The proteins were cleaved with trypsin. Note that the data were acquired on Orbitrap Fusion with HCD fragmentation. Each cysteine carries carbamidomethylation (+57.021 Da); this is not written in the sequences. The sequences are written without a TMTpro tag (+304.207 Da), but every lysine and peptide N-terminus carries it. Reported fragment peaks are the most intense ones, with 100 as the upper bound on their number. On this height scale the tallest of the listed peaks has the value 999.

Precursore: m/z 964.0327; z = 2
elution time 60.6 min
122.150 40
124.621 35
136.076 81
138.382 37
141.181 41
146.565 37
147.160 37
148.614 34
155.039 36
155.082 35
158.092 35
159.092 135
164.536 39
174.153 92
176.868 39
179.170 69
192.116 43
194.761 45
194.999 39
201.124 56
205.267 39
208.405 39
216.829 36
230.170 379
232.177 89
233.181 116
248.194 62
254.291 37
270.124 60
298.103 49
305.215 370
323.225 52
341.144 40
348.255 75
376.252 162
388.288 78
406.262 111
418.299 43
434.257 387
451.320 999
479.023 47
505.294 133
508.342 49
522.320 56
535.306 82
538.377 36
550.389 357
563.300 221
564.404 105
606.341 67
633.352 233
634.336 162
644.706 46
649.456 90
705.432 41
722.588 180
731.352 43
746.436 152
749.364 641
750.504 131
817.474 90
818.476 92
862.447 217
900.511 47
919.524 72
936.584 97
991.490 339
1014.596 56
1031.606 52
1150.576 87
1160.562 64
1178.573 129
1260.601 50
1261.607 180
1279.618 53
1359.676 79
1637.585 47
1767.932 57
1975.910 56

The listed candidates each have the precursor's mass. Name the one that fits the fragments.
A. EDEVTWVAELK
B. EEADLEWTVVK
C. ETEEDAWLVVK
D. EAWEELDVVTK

B. Matching the b and y ions to the spectrum gives 3 for A, 11 for B, 5 for C and 4 for D.

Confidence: probable, 90%
Ions assigned: 451.32 = y1; 749.36 = b4; 434.26 = b1; 305.22 = intact tag; 550.39 = y2; 991.49 = b6; 563.30 = b2; 862.45 = b5; 634.34 = b3; 159.09 = imm. W; 750.50 = y4; 406.26 = a1; 936.58 = y5; 649.46 = y3; 535.31 = a2; 1359.68 = b9-H2O; 606.34 = a3; 201.12 = int. TV; 1260.60 = b8-H2O; 731.35 = b4-H2O